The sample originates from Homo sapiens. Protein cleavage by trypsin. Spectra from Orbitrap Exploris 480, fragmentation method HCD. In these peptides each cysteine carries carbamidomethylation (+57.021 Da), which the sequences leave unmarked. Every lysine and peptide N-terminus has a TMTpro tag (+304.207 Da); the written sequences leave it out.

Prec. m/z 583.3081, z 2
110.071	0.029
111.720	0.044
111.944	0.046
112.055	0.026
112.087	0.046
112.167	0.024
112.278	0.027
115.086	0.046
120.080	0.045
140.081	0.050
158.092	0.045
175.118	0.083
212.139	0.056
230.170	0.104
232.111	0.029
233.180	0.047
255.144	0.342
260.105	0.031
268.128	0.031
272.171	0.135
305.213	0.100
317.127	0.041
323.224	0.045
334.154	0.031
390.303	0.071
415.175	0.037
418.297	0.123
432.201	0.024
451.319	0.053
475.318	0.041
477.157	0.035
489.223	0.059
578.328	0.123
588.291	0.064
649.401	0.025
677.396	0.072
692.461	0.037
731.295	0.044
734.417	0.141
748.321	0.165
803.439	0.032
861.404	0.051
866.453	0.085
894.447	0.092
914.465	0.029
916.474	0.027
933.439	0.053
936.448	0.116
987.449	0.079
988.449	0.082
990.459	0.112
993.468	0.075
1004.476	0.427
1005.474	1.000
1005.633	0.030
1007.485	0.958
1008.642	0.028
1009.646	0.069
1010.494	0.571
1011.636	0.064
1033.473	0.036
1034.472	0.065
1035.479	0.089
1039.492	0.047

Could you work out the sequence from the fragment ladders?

Precursor (2+) at m/z 583.3081: neutral mass 1164.602 Da.

Stepping through the y ions from the C-terminus, beginning from water plus a proton (19.018):
y1 175.118: +156.100 = R
y2 272.171: +97.053 = P
y3 432.201: +160.030 = C(+57.02)
y4 489.223: +57.022 = G
y5 588.291: +99.068 = V
y6 748.321: +160.030 = C(+57.02)
Mass difference, last y ion to MH+: 417.29 = L/I with the terminal +304.21

Here is the b series, read from the N-terminus and starting from a proton (1.007):
b1 418.297: +417.290 = L/I with the terminal +304.21
b2 578.328: +160.031 = C(+57.02)
b3 677.396: +99.068 = V
b4 734.417: +57.021 = G
b5 894.447: +160.030 = C(+57.02)
From the final b ion to the whole peptide (MH+ minus water): 253.15 = a gap that could be P + R

This spectrum was matched to ICVGCPR, which has a computed mass of 1164.607 Da. The mass differences alone cannot distinguish L from I.

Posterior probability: 0.99
Ions assigned:
175.118 y1
272.171 y2
432.201 y3
489.223 y4
588.291 y5
748.321 y6
418.297 b1
578.328 b2
677.396 b3
734.417 b4
894.447 b5
158.092 y1-NH3
255.144 y2-NH3
415.175 y3-NH3
731.295 y6-NH3
390.303 a1
649.401 a3
866.453 a5
317.127 int. CVG
477.157 int. CVGC
112.087 imm(R-NH3)
305.213 intact tag